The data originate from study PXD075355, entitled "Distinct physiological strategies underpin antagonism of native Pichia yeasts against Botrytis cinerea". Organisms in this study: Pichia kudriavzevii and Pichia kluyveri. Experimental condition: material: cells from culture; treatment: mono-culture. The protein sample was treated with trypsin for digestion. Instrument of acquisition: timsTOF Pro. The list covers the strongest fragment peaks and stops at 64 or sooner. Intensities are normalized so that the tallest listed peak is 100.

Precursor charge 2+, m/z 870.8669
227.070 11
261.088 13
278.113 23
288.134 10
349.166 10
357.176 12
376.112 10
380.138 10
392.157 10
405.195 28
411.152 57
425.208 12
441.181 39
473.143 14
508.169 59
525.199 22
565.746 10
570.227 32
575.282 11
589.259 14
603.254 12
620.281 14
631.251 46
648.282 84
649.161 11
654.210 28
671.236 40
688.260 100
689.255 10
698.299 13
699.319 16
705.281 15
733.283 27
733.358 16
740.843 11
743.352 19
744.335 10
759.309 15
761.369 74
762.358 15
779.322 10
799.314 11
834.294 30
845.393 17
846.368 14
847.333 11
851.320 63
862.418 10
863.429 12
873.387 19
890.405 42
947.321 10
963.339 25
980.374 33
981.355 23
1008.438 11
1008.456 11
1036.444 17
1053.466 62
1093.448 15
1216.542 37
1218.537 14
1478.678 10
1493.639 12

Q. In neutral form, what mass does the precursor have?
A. From (m/z − 1.00728) × 2 we get 1739.719 Da.

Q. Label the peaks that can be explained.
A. 278.113 is internal YN | 357.176 is internal NEI | 392.157 is internal NYN | 405.195 is b3 | 411.152 is y3 | 441.181 is internal YYN | 508.169 is y4-17 | 525.199 is y4 | 620.281 is a5 | 631.251 is b5-17 | 648.282 is b5 | 671.236 is y5-17 | 688.260 is y5 | 743.352 is b6-18 | 744.335 is b6-17 | 761.369 is b6 | 834.294 is y6-17 | 851.320 is y6 | 862.418 is a7 | 873.387 is b7-17 | 890.405 is b7 | 963.339 is y7-17 | 980.374 is y7 | 1036.444 is b8-17 | 1053.466 is b8 | 1093.448 is y8 | 1216.542 is b9 | 1493.639 is b11

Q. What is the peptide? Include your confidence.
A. {"AWFNEIEYYNYND": 0.99}

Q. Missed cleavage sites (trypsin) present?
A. No, none.